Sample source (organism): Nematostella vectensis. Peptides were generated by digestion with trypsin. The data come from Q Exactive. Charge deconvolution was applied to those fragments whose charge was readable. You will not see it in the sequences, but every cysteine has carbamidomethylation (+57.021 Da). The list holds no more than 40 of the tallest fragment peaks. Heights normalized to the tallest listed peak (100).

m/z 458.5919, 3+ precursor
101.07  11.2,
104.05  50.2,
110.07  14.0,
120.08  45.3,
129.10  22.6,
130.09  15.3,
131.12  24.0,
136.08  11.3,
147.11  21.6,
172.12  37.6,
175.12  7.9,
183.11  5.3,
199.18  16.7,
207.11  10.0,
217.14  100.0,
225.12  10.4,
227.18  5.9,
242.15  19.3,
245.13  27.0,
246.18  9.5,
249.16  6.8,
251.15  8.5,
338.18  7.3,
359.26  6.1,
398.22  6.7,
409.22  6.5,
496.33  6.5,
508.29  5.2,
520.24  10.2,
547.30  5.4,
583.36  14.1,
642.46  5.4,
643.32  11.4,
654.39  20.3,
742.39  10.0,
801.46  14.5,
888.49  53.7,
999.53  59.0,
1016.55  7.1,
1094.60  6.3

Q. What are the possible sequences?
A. MLLQSFASHLVK, very high, 99%

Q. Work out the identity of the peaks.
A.
mz,ion
101.07,immonium Q
104.05,immonium M
110.07,immonium H
120.08,immonium F
129.10,y1-H2O+
130.09,y1-NH3+
147.11,y1+
199.18,internal-LL-CO
217.14,a2+
227.18,internal-LL
242.15,internal-LQ
245.13,b2+
246.18,y2+
251.15,internal-HL
338.18,internal-SHL
359.26,y3+
409.22,internal-ASHL
496.33,y4+
583.36,y5+
654.39,y6+
801.46,y7+
888.49,y8+
999.53,y9-NH3+
1016.55,y9+